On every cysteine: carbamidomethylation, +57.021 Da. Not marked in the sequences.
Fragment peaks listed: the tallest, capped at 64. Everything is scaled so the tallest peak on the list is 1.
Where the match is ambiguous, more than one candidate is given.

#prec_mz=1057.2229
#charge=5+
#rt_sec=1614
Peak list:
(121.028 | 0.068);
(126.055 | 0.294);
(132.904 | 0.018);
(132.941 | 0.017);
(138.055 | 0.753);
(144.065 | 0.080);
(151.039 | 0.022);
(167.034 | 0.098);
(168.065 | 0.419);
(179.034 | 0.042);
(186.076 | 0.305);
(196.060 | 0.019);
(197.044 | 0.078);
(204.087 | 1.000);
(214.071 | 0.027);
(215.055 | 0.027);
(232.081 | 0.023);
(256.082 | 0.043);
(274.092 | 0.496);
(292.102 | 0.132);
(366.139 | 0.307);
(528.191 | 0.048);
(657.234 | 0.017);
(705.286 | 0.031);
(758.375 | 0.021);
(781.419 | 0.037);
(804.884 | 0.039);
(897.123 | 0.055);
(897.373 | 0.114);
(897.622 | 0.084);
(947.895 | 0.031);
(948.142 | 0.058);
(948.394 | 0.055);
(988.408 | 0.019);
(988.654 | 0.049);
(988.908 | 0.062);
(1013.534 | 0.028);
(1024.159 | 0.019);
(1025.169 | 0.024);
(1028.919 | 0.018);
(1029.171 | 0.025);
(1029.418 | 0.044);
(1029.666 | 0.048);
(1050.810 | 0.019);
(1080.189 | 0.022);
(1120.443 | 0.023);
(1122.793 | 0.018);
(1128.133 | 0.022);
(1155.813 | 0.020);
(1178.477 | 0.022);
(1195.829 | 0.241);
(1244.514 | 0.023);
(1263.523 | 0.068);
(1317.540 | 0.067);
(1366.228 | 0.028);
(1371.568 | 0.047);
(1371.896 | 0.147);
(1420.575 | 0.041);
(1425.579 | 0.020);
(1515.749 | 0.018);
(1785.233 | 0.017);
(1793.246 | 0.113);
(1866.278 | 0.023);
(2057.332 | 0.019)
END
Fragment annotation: none made
Likeliest peptide: unknown

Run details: The sample derives from Homo sapiens. Sample details: material: right atrium biopsy; clinical group: mitral valve regurgitation; fraction: 6. Digestion of the proteins employed trypsin. The mass spectrometer used was Q Exactive, with HCD as the fragmentation method.